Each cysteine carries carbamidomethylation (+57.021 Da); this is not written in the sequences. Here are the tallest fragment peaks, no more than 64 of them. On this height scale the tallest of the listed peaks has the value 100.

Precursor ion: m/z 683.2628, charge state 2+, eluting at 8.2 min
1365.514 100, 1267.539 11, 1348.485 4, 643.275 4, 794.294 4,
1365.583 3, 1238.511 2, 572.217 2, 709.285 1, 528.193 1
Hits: {"GAY[Phospho]REHPY[Phospho]GR": "high"}
Modifications: phosphorylation on Y3 and phosphorylation on Y8 | Elemental formula: C53H78N18O21P2 | Precursor mass error: +3.4 ppm | Share of listed intensity explained: 82% | Backbone bonds with an ion: 3 of 9 | Protein match: KH domain-containing, RNA-binding, signal transduction-associated protein 1 (KHDRBS1, Q07666) | Precursor neutral mass: 1364.511 Da
Annotated peaks: precursor 1365.514, b6 794.294, y4 572.217, y5 709.285, b4 528.193

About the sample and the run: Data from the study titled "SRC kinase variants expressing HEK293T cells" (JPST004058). The sample material stems from Homo sapiens. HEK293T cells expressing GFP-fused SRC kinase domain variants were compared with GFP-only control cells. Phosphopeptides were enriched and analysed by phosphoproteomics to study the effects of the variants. Conditions of this sample: strain: HEK293T; material: cell lysate; extract: TiO2 phosphopeptide enrichment. Digest: trypsin.